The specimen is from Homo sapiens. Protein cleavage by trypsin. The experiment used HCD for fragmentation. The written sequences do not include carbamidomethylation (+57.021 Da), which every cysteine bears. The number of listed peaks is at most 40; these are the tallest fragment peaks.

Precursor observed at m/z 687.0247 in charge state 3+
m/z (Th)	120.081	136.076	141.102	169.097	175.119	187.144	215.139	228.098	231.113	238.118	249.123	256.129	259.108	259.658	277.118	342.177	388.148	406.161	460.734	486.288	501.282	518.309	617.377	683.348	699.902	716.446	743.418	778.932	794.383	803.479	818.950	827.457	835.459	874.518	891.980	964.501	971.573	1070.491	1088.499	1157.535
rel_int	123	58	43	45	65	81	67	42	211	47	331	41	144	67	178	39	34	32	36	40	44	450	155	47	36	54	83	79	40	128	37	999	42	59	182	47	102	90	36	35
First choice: EFEPASAREAPASVVPFVR
Assignment confidence: confident
Lower-ranked matches: none
PTMs: none
Molecular formula: C93H143N25O28
Theoretical neutral mass: 2058.0534 Da
Error: -0.6 ppm
Explained intensity: 83%
Source protein: Ubiquitin carboxyl-terminal hydrolase 39 (USP39, Q53GS9)
Measured neutral mass: 2058.052 Da
Residues whose order the peaks leave open: E1-F2, A7-A10, P16-V18
Matched peaks:
y1 +R	175.119
y4 +PFV	518.309
y4²⁺	259.658
y5 +V	617.377
y6 +V	716.446
y7 +S	803.479
y8 +A	874.518
y9 +P	971.573
y9²⁺	486.288
y13²⁺	699.902
y14²⁺ +S	743.418
y15²⁺ +A	778.932
y16²⁺ +P	827.457
y17²⁺ +E	891.980
b2 +EF	277.118
b3 +E	406.161
b10	1088.499
y4-NH3	501.282
y16-NH3²⁺	818.950
b2-H2O	259.108
b3-H2O	388.148
b10-H2O	1070.491
a2	249.123
internal PA-CO	141.102
internal PA	169.097
internal PAS-H2O	238.118
internal PAS	256.129
immonium F	120.081